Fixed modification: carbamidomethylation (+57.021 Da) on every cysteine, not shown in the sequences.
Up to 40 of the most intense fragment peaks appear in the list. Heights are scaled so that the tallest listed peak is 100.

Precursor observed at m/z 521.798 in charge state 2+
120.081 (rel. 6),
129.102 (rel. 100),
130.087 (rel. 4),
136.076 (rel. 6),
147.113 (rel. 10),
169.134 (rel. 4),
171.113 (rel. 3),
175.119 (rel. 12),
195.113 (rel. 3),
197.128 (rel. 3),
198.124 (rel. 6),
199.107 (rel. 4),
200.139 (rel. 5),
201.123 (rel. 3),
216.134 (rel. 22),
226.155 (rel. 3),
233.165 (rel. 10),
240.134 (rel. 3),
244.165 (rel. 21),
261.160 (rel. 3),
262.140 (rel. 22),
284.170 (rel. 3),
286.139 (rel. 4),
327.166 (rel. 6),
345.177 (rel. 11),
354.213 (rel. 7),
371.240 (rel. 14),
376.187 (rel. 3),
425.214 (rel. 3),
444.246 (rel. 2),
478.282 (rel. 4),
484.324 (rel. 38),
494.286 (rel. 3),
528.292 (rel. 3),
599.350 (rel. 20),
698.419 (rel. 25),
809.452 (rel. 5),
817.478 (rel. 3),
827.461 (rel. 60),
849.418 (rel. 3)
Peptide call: SKEVDIPVR
How sure: 99%
PTMs: none
Molecular formula: C45H79N13O15
Intensity explained: 52%
Backbone bonds with an ion: 7 of 8
Protein match: EDD domain protein, DegV family (Ferpe_0426, H9UAM3)
Position in protein: 111-119
Precursor neutral mass: 1041.581 Da
What each peak is: PV-CO internal = 169.13 | y1 = 175.12 | PV internal = 197.13 | b2-H2O = 198.12 | b2-NH3 = 199.11 | b2 = 216.13 | b3-H2O = 327.17 | b3 = 345.18 | y3-NH3 = 354.21 | y3 = 371.24 | b4 = 444.25 | y8 2+ = 478.28 | y4 = 484.32 | y5 = 599.35 | y6 = 698.42 | y7-H2O = 809.45 | y7 = 827.46

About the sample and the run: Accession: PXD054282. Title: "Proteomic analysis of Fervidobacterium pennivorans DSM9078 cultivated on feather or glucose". In terms of species, the sample is from Fervidobacterium pennivorans DSM 9078. Conditions of this sample: strain: DSM 9078; genome: CP003260. The digestion used trypsin. Measured on Orbitrap Exploris 480.